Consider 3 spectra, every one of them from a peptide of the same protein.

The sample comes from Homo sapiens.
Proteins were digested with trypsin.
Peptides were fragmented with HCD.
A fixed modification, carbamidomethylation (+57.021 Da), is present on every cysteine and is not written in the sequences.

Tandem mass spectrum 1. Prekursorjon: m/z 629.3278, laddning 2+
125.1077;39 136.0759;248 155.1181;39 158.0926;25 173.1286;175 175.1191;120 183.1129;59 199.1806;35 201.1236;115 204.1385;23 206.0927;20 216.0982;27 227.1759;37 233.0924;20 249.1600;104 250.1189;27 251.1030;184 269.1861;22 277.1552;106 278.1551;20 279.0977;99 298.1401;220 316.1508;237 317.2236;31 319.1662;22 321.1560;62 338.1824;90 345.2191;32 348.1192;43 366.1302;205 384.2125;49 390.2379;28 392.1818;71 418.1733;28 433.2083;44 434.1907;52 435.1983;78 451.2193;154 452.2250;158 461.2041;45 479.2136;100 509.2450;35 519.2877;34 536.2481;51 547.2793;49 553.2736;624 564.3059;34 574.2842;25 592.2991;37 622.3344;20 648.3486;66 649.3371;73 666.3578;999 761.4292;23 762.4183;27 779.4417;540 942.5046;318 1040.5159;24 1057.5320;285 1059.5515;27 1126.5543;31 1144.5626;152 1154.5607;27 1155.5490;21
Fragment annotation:
136.08 → imm. Y
158.09 → y1-NH3
173.13 → a2
175.12 → y1
183.11 → b2-H2O
199.18 → int LL-CO
201.12 → b2
216.10 → int TN
227.18 → int LL
249.16 → int YL-CO
251.10 → int DY-CO
277.16 → int YL
279.10 → int DY
298.14 → b3-H2O
316.15 → b3
321.16 → y2-NH3
338.18 → y2
348.12 → int SDY-H2O
366.13 → int SDY
390.24 → int YLL
392.18 → int DYL
435.20 → y3-NH3
451.22 → a4
452.23 → y3
461.20 → b4-H2O
479.21 → b4
536.25 → y4-NH3
553.27 → y4
564.31 → a5
574.28 → b5-H2O
592.30 → b5
648.35 → y5-H2O
649.34 → y5-NH3
666.36 → y5
761.43 → y6-H2O
762.42 → y6-NH3
779.44 → y6
942.50 → y7
1057.53 → y8
1126.55 → y9-H2O
1144.56 → y9
Best match: LSDYLLTNYR
Posterior probability: 99%

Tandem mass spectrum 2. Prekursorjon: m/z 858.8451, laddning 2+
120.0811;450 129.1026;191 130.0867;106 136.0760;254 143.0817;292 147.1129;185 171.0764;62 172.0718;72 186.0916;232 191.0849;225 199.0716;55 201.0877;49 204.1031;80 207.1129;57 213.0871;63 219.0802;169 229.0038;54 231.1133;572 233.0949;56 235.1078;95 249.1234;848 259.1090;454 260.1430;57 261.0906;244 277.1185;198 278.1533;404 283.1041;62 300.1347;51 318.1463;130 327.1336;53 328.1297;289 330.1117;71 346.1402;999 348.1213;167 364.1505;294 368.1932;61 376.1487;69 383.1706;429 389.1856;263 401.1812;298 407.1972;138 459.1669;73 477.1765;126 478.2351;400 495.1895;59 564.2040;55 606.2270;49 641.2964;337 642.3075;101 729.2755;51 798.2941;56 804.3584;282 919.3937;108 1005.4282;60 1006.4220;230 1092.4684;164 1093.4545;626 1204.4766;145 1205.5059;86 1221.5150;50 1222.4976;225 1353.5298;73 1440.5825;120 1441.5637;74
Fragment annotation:
120.08 → imm. F
129.10 → y1-H2O
130.09 → y1-NH3
136.08 → imm. Y
147.11 → y1
191.08 → int SM-CO
201.09 → int AE
207.11 → int FS-CO
219.08 → int SM
233.09 → int ME-CO
235.11 → int FS
249.12 → a2
259.11 → b2-H2O
260.14 → y2-H2O
261.09 → int ME
277.12 → b2
278.15 → y2
327.13 → int YY
330.11 → int SME-H2O
346.14 → b3-H2O
348.12 → int SME
364.15 → b3
389.19 → y3-H2O
407.20 → y3
477.18 → b4-H2O
478.24 → y4
495.19 → b4
606.23 → b5-H2O
641.30 → y5
798.29 → b7
804.36 → y6
919.39 → y7
1006.42 → y8
1093.45 → y9
1204.48 → y10-H2O
1222.50 → y10
1353.53 → y11
1440.58 → y12
Best match: EFSMESSN(deam)YYAEMK
Posterior probability: 99%

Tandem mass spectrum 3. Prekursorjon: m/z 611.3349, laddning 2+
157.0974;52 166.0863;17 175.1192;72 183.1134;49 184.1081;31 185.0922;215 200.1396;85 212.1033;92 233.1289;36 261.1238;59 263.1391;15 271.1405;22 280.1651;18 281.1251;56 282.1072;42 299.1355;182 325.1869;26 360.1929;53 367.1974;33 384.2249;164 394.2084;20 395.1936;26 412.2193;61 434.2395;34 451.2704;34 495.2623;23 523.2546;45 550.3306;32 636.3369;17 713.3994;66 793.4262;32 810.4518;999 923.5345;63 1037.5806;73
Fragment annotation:
157.10 → a2
175.12 → y1
184.11 → int PN-CO
185.09 → b2
212.10 → int PN
233.13 → int PY-CO
261.12 → int PY
263.14 → int YV
271.14 → a3
281.13 → b3-H2O
282.11 → b3-NH3
299.14 → b3
325.19 → int PNI
360.19 → int PYV
384.22 → a4
394.21 → b4-H2O
395.19 → b4-NH3
412.22 → b4
434.24 → y3-NH3
451.27 → y3
523.25 → int PYVY
550.33 → y4
636.34 → int PYVYI
713.40 → y5
793.43 → y6-NH3
810.45 → y6
923.53 → y7
1037.58 → y8
Best match: SPNIPYVYIR
Posterior probability: 99%

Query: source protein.
5-hydroxytryptamine receptor 3A (HTR3A, P46098).

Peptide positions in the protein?
LSDYLLTNYR (37-46), SPNIPYVYIR (131-140), EFSMESSNYYAEMK (220-233).

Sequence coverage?
Coverage by residue: 34 of 478 (7%).